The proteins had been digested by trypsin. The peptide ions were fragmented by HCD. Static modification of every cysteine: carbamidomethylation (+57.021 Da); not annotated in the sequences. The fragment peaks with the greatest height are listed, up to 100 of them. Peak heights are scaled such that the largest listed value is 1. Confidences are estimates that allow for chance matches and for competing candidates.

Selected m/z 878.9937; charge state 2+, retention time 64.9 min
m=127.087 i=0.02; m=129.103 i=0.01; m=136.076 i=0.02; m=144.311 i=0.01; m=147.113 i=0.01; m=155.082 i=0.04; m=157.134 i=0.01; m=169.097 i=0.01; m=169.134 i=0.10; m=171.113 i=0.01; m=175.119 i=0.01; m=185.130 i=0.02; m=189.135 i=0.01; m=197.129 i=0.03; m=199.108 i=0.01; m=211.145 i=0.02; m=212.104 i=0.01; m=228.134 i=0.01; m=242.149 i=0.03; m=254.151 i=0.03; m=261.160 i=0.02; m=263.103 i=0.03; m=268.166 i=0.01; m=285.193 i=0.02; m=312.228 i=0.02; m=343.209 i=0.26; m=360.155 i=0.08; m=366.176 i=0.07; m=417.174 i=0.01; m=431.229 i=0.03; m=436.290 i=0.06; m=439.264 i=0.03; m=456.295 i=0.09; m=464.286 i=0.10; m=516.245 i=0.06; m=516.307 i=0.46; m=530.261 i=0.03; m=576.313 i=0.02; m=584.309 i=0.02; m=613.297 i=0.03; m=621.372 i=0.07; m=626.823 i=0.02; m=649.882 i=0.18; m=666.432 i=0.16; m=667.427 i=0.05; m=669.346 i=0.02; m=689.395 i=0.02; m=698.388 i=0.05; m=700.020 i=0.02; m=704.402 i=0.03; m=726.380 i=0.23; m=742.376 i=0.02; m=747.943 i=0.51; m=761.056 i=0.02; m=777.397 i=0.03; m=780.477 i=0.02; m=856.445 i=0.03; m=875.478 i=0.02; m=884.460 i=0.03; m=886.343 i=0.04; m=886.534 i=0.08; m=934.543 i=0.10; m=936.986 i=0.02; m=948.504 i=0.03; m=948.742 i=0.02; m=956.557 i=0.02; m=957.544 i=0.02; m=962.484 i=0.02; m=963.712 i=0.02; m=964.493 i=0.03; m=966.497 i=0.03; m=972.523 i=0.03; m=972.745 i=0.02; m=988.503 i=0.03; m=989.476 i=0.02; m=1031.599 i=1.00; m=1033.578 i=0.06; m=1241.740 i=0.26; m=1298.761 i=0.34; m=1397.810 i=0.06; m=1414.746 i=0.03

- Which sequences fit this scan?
  FDPVGPLPGPNPILPGR(+14.02) (prob. 99%)

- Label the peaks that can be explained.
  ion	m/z
y10+	1031.599
y15++	747.943
y10++	516.307
y13+	1298.761
y12+	1241.740
y3+	343.209
b7+	726.380
y13++	649.882
y6+	666.432
y9+	934.543
int(PV-CO)	169.134
int(PVGPL)	464.286
y4+	456.295
b3+	360.155
y12++	621.372
int(PGPN)	366.176
y14+	1397.810
b5+	516.245
a7+	698.388
int(GP)	155.082
int(PVG)	254.151
b6+	613.297
y8++	439.264
b2+	263.103
int(PV)	197.129
y7+	780.477
int(PL)	211.145
int(GP-CO)	127.087
int(PLPGPN)	576.313
int(GPL)	268.166
y1+	189.135
int(PN)	212.104

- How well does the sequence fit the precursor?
  Calculated m/z: 878.9909; error: +3.2 ppm.

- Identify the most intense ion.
  m/z 1031.599 represents y10+, namely the last 10 residues (PGPNPILPGR), charge 1+.